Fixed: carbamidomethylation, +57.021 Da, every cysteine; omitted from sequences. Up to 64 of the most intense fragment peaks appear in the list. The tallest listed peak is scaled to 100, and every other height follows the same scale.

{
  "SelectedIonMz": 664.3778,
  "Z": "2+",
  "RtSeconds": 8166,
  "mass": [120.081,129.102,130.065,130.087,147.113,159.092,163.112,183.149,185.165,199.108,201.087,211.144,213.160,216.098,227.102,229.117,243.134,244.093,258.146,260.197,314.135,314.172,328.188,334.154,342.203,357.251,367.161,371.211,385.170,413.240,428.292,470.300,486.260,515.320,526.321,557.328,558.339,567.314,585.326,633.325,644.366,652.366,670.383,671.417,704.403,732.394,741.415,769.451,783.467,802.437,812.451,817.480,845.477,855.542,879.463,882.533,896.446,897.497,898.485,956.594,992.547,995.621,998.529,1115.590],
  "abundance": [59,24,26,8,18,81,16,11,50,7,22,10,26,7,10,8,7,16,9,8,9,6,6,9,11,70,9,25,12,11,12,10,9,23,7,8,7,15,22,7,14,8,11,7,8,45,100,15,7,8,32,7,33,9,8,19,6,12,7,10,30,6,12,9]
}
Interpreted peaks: 185.165 [a2], 201.087 [y2-18], 213.160 [b2], 342.203 [b3], 413.240 [b4], 526.321 [b5], 769.451 [b7], 802.437 [y7], 882.533 [b8], 897.497 [y8-18], 898.485 [y8-17], 995.621 [b9], 1115.590 [y10]
Leading candidate: VLEALKDLINEA (confident, 99%)
Formula: C59H102N14O20 | Mass error: +1.2 ppm | Intensity explained: 18% | From protein: Proliferating cell nuclear antigen (PCNA, P12004) | Residues: 15-26 | Peptide ends: one end was not made by the enzyme | Order not fixed by the main ion series: V1-L2, K6-D7, N10-A12

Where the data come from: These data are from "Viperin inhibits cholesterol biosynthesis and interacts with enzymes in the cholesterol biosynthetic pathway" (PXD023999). Taxonomy: Homo sapiens. Conditions of this sample: strain: HEK293T; material: cells; genotype: 3x-FLAG-viperin overexpression; treatment: anti-FLAG pull-down; extract: anti-FLAG immunoprecipitation. Cleavage enzyme: trypsin. Acquired on Orbitrap Fusion with HCD.